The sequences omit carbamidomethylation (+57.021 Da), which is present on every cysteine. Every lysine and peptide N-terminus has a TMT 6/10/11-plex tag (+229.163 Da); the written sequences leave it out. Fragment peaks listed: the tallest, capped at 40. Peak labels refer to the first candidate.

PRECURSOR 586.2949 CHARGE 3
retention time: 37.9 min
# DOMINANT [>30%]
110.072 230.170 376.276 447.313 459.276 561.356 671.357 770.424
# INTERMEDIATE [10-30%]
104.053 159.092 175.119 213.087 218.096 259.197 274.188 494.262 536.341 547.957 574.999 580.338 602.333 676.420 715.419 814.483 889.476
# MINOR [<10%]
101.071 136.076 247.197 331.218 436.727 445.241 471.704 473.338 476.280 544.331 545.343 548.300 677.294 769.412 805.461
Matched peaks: 101.071 = immonium Q, 104.053 = immonium M, 213.087 = internal PD, 230.170 = whole tag, 331.218 = b1, 376.276 = y1, 445.241 = y6-H3PO4^2, 447.313 = y2, 459.276 = b2, 544.331 = y3-NH3, 561.356 = y3, 671.357 = b4, 770.424 = b5, 889.476 = y6-H3PO4
Interpretation: TQPDVMS(+79.97)QNAK
Confidence: near certain, 99%
Calculated mass: 1755.8632 Da | Precursor error: -0.2 ppm | Bond coverage: 7 of 10 | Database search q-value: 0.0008 | Protein's organism: Mus musculus | Measured neutral mass: 1755.863 Da | Residues the ladder does not order: P3-D4, M6-Q8

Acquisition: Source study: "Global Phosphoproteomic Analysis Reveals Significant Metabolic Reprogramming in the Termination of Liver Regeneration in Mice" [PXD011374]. The sample was prepared from Mus musculus. The study maps protein phosphorylation in mouse liver at day 5 after partial hepatectomy, the termination phase of liver regeneration. It compares this with control liver. Samples were TMT-labelled and pooled, fractionated by high-pH reverse-phase chromatography, and phosphopeptides were enriched before LC-MS/MS. Conditions of this sample: material: liver; extract: phosphopeptides (IMAC enrichment). The peptides result from digestion with trypsin. Instrument used: Q Exactive Plus. Fragmentation used: HCD.